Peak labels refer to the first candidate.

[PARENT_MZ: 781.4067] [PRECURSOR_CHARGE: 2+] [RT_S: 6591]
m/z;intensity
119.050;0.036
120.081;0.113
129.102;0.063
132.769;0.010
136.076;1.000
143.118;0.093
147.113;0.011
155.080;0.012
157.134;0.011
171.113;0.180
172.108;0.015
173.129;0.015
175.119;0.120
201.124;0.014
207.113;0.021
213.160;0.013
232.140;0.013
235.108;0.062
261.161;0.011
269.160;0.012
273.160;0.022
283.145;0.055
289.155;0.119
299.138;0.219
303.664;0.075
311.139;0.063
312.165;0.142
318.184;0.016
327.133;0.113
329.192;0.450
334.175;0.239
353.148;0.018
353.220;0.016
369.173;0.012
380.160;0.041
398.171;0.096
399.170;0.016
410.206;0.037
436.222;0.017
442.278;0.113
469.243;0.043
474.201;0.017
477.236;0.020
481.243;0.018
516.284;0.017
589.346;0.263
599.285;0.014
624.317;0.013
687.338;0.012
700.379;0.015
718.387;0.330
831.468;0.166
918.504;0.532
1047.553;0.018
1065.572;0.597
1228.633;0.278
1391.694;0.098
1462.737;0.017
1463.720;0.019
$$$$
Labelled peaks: 175.119: y1; 232.140: y2; 329.192: y3; 442.278: y4; 589.346: y5; 718.387: y6; 831.468: y7; 918.504: y8; 1065.572: y9; 1228.633: y10; 1391.694: y11; 1462.737: y12; 171.113: b2; 334.175: b3; 312.165: y3-17; 700.379: y6-18; 1047.553: y9-18; 143.118: a2; 155.080: int PG; 173.129: int SI-28; 201.124: int SI; 207.113: int AY-28; 235.108: int AY; 261.161: int FL; 283.145: int YF-28; 299.138: int YY-28; 311.139: int YF; 327.133: int YY; 398.171: int AYY; 474.201: int YYF; 477.236: int FSIE; 120.081: immonium F; 136.076: immonium Y
First choice: VAYYFSIEFLPGR
Chance of being right: 99%
PTMs: none
Calculated mass: 1560.7977 Da
Explained intensity: 89%
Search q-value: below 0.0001

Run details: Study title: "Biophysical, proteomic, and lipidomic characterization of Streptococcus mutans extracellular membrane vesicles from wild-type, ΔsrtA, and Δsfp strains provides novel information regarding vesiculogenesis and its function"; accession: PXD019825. Material from Streptococcus mutans serotype C was analysed. Sample conditions: material: cytoplasmic membrane; medium: Terleckyj defined medium; genotype: wild type. Cleavage enzyme: trypsin. Measurements were performed with Q Exactive HF as the instrument.